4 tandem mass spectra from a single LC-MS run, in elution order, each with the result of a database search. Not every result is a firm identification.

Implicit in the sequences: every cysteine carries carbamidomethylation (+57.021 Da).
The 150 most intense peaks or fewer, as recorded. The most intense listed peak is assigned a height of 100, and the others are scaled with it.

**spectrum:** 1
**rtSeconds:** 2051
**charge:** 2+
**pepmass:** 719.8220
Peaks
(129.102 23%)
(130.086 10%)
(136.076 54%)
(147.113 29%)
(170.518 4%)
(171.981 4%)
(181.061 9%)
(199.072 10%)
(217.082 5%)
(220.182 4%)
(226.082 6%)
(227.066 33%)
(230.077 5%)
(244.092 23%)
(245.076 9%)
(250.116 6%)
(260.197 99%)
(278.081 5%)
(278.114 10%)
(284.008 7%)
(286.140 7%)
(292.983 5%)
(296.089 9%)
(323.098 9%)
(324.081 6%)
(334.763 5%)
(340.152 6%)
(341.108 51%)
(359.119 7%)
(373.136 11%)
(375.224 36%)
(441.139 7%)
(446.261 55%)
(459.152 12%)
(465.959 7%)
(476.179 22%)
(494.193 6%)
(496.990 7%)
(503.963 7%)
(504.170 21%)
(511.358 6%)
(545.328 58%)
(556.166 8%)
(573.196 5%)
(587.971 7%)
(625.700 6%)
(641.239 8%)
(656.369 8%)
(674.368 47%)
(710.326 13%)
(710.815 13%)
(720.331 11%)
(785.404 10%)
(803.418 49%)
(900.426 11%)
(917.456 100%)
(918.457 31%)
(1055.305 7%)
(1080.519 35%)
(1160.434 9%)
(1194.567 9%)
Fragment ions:
  147.113 y1+ +K
  260.197 y2+ +L
  375.224 y3+ +D
  446.261 y4+ +A
  545.328 y5+ +V
  674.368 y6+ +E
  803.418 y7+ +E
  917.456 y8+ +N
  1080.519 y9+ +Y
  1194.567 y10+ +N
  245.076 b2+ +Q[Deamidated]D
  359.119 b3+ +N
  129.102 y1-H2O+
  130.086 y1-NH3+
  785.404 y7-H2O+
  900.426 y8-NH3+
  227.066 b2-H2O+
  341.108 b3-H2O+
  504.170 b4-H2O+
  217.082 a2+
  710.815 prec-H2O++
  226.082 int. NE-H2O
  230.077 int. DN
  244.092 int. NE
  250.116 int. NY-CO
  278.114 int. NY
  286.140 int. VAD
  373.136 int. NEE
  136.076 imm(Y)
  918.457 y8+ M+1
Putative IDs:
1. Q[Deamidated]DNYNEEVADLK, 90%
2. QDN[Deamidated]YNEEVADLK, 10%
Positional isomers that this scan does not fully resolve.
Modifications: deamidation on Q1

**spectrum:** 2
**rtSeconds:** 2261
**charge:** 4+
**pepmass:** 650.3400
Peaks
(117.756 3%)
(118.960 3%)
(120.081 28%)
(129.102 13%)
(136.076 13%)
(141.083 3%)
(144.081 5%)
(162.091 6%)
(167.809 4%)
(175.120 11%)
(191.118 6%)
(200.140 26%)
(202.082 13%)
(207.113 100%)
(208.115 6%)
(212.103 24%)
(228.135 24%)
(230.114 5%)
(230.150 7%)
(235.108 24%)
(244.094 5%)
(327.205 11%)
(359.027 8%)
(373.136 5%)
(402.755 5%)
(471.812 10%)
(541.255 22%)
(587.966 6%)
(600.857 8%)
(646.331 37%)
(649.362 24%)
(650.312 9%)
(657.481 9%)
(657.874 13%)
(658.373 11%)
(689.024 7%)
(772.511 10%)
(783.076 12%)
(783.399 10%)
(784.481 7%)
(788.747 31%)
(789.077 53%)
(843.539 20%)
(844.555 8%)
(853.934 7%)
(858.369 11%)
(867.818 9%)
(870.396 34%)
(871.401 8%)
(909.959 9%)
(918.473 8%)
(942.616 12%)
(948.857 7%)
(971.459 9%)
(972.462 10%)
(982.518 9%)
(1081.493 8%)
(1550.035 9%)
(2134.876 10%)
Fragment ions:
  175.120 y1+ +R
  657.481 y5+
  772.511 y6+ +D
  843.539 y7+ +A
  942.616 y8+ +V
  471.812 y8++
  600.857 y10++ +EE
  657.874 y11++ +N
  853.934 y14++ +DNY
  788.747 y20+++
  235.108 b2+ +SF
  200.140 y3-NH3++
  207.113 a2+
  202.082 int. SN
  230.150 int. TK
  244.094 int. QD
  373.136 int. NEE
  120.081 imm(F)
  136.076 imm(Y)
  208.115 a2+ M+1
  658.373 y11++ M+1
  789.077 y20+++ M+1
Putative IDs:
1. SFSNVTKQDNYNEEVADLKIKR, 90%
Modifications: none

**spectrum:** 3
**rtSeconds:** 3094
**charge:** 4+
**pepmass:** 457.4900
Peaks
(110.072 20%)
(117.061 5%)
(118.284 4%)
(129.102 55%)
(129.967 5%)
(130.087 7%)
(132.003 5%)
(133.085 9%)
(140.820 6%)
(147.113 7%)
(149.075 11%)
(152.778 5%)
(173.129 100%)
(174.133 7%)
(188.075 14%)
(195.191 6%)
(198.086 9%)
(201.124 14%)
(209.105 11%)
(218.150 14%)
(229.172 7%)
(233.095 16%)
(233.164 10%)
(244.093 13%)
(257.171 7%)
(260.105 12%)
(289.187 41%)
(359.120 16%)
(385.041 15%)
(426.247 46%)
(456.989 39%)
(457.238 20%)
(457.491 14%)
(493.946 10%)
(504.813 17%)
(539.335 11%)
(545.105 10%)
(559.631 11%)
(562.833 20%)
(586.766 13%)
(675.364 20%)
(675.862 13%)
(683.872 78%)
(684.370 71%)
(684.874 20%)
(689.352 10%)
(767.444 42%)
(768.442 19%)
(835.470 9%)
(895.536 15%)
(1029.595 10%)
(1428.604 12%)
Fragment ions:
  147.113 y1+ +K
  218.150 y2+ +A
  289.187 y3+ +A
  426.247 y4+ +H
  539.335 y5+ +L
  767.444 y7+ +DI
  895.536 y8+ +K
  504.813 y9++ +L
  683.872 y12++ +NED
  493.946 y13+++ +I
  129.102 y1-H2O+
  130.087 y1-NH3+
  201.124 y2-NH3+
  675.364 y12-NH3++
  233.095 a2+
  457.491 prec++++
  209.105 int. HA
  244.093 int. NE
  359.120 int. NED
  110.072 imm(H)
  675.862 y12-NH3++ M+1
  684.370 y12++ M+1
  684.874 y12++ M+2
  768.442 y7+ M+1
Putative IDs:
1. MQ[Deamidated]SINEDLKDILHAAK, 45%
2. MQSINEDLKDILHAAK with an M+1 precursor, 40%
3. MQSIN[Deamidated]EDLKDILHAAK, 15%

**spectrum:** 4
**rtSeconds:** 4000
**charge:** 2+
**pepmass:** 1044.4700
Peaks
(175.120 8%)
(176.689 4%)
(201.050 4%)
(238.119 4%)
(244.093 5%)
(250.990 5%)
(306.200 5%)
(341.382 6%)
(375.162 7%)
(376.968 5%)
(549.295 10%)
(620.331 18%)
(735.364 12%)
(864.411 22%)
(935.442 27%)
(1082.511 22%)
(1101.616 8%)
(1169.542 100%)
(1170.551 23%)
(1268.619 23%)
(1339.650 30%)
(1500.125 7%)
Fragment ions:
  175.120 y1+ +R
  549.295 y5+
  620.331 y6+ +A
  735.364 y7+ +D
  864.411 y8+ +E
  935.442 y9+ +A
  1082.511 y10+ +F
  1169.542 y11+ +S
  1268.619 y12+ +V
  1339.650 y13+ +A
  244.093 int. DQ
  1170.551 y11+ M+1
Putative IDs:
1. GANDQDFAVSFAEDASSSLR with an M+1 precursor, 70%
2. GAN[Deamidated]DQDFAVSFAEDASSSLR, 15%
The extra dalton could be deamidation or an isotope peak.

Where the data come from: This sample is of Homo sapiens origin. The peptides result from digestion with trypsin. The spectra were recorded with HCD fragmentation.